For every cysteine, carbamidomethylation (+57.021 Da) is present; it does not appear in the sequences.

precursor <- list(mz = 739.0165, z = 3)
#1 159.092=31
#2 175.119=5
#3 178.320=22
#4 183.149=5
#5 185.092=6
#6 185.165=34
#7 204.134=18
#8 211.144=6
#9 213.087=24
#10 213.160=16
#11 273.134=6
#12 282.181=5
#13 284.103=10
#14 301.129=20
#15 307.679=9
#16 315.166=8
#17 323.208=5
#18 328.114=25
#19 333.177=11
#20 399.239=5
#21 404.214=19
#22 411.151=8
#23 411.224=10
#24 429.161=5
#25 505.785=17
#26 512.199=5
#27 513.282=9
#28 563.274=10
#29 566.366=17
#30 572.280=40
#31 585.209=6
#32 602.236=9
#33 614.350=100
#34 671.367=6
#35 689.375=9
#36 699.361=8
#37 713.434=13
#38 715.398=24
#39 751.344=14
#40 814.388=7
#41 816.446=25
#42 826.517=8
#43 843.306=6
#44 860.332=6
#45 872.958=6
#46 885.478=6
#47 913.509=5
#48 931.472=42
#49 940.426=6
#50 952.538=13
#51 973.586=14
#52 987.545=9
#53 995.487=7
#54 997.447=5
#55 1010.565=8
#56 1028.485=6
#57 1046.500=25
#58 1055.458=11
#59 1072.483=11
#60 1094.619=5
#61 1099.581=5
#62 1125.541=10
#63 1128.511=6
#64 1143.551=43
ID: LVWNWDSGNPDDTTPLAEGK
Conf.: 0.50
Lower-ranked matches: LVWNWDSGNPDDTTPIAEGK, probability 0.50
Precursor neutral mass: 2214.028 Da
Identified fragments for the first candidate:
m/z 204.134: y2 +GK
m/z 333.177: y3 +E
m/z 404.214: y4 +A
m/z 614.350: y6 +PL
m/z 307.679: y6^2+
m/z 715.398: y7 +T
m/z 816.446: y8 +T
m/z 931.472: y9 +D
m/z 1046.500: y10 +D
m/z 1143.551: y11 +P
m/z 572.280: y11^2+
m/z 213.160: b2 +LV
m/z 399.239: b3 +W
m/z 513.282: b4 +N
m/z 699.361: b5 +W
m/z 814.388: b6 +D
m/z 1072.483: b9 +SGN
m/z 315.166: y3-H2O
m/z 1028.485: y10-H2O
m/z 1125.541: y11-H2O
m/z 563.274: y11-H2O^2+
m/z 940.426: b8-H2O
m/z 1055.458: b9-NH3
m/z 185.165: a2
m/z 671.367: a5
m/z 183.149: internal-PL-CO
m/z 185.092: internal-PD-CO
m/z 211.144: internal-PL
m/z 213.087: internal-PD
m/z 273.134: internal-WN-CO
m/z 282.181: internal-PLA
m/z 301.129: internal-WN
m/z 328.114: internal-PDD
m/z 411.224: internal-PLAE
m/z 429.161: internal-PDDT
m/z 602.236: internal-WNWD
m/z 159.092: W immonium

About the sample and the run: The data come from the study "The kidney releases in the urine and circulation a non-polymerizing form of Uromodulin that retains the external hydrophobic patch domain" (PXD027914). The sample: organism: Homo sapiens; method: Orbitrap Fusion Lumos, trypsin digest, EThcD. Proteins were subjected to digestion with trypsin. Peptides were fragmented with HCD.